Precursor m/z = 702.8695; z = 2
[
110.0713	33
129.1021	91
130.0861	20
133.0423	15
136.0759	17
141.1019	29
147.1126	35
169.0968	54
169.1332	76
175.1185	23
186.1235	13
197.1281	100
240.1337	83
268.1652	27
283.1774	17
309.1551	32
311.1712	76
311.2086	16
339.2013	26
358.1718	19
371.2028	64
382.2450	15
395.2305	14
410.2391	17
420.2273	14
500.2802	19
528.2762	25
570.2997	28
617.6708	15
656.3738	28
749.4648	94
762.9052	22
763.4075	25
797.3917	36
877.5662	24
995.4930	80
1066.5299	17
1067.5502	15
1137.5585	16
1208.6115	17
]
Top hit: VPAAAPTPWETHK - 0.99
Modifications: none
Chemical formula: C65H97N17O18
Calculated mass: 1403.7197 Da
Cleavages seen: 6 of 12
Protein match: Transducin beta-like protein 3 (TBL3, Q12788)
Protein's organism: Homo sapiens
What each peak is:
  197.1281 b2
  129.1021 y1-H2O
  240.1337 internal PAA
  995.4930 y8
  311.1712 internal PAAA
  169.1332 a2
  797.3917 y6
  147.1126 y1
  110.0713 imm H
  268.1652 b3
  339.2013 b4
  130.0861 y1-NH3
  410.2391 b5
  1066.5299 y9
  1208.6115 y11
  311.2086 a4
  1137.5585 y10
  382.2450 a5

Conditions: The sample was prepared from Homo sapiens. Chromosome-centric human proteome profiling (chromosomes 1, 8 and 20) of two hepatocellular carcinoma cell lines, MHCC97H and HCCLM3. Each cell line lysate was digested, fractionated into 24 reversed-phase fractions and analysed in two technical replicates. Sample details: run type: fraction series; strain: MHCC97H; material: cells; health: hepatocellular carcinoma; method: Q Exactive, data-dependent LC-MS/MS. Tandem mass spectra were obtained by HCD.